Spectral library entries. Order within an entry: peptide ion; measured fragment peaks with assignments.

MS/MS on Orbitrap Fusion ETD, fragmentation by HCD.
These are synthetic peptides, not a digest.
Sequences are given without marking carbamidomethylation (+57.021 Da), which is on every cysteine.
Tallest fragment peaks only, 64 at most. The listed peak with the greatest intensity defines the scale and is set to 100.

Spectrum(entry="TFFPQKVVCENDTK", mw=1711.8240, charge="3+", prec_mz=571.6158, mz_array=np.array([221.128, 659.326, 732.861, 249.123, 120.081, 248.160, 865.370, 226.119, 1092.536, 766.305, 964.441, 602.289, 129.102, 354.214, 439.887, 147.113, 724.352, 453.283, 641.810, 488.912, 723.858, 1070.485, 101.071, 767.297, 601.798, 535.749, 1217.567, 650.813, 610.793, 267.149, 606.281, 600.354, 546.768, 501.284, 245.128, 477.231, 217.134, 650.322, 396.193, 552.349, 240.135, 373.190, 198.124, 177.102, 178.220, 616.297, 848.454, 699.418, 230.150, 519.151, 972.404, 513.813, 1221.591, 1220.599, 615.794, 845.386, 176.107, 130.086, 578.300, 249.161, 749.281, 609.287, 239.150, 806.897]), intensity_array=np.array([100, 68, 49, 43, 23, 21, 19, 17, 15, 15, 15, 8, 8, 7, 7, 7, 6, 6, 6, 6, 5, 5, 5, 5, 5, 5, 4, 4, 4, 4, 4, 4, 4, 4, 4, 3, 3, 3, 3, 3, 3, 3, 3, 3, 3, 2, 2, 2, 2, 2, 2, 2, 2, 2, 2, 2, 2, 2, 2, 2, 2, 1, 1, 1]), ion=["a2", "y11²⁺", "y12²⁺", "b2", "F immonium", "y2", "y7", "internal PQ", "y9", "y6", "y8", "y10-NH3²⁺", "y1-H2O", "internal PQK", "y11³⁺", "y1", "y12-H2O²⁺ isotope", "internal PQKV", "", "y12³⁺", "y12-H2O²⁺", "", "Q immonium", "y6 isotope", "y10-H2O²⁺", "", "", "y11-NH3²⁺", "", "", "", "", "y9²⁺", "internal FPQK", "internal FP", "y4", "internal FP-CO", "y11-H2O²⁺", "b3", "internal PQKVV", "", "internal FPQ", "internal PQ-CO", "", "", "", "", "", "y2-H2O", "internal CEND", "", "", "y10 isotope", "y10", "", "", "", "y1-NH3", "", "y2 isotope", "y6-NH3", "", "", ""])
Certainty: 99%